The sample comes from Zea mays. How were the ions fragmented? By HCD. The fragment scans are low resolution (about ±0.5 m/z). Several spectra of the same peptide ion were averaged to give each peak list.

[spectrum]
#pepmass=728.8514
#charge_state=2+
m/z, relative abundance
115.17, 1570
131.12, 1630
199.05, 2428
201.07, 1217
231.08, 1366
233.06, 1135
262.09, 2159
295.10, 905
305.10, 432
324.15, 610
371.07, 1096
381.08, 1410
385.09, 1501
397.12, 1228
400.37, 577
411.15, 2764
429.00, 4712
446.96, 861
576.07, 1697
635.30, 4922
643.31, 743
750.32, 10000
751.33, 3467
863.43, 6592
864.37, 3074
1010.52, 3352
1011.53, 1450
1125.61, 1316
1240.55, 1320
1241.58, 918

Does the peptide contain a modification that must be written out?
No modification to report.

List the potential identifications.
ESDDFIDIFLSR (99%)

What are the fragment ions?
* 750.32 = y6
* 863.43 = y7
* 635.30 = y5
* 429.00 = b4-H2O
* 751.33 = y6 13C
* 1010.52 = y8
* 864.37 = y7 13C
* 199.05 = b2-H2O
* 262.09 = y2
* 576.07 = b5-H2O
* 1011.53 = y8 13C
* 1240.55 = y10
* 1125.61 = y9
* 1241.58 = y10 13C
* 446.96 = b4

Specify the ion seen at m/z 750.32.
That's y6 at m/z 750.32, in other words the last 6 residues (DIFLSR), charge 1+.

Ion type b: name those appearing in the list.
b4.

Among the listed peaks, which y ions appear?
y2, y5, y6, y7, y8, y9 and y10.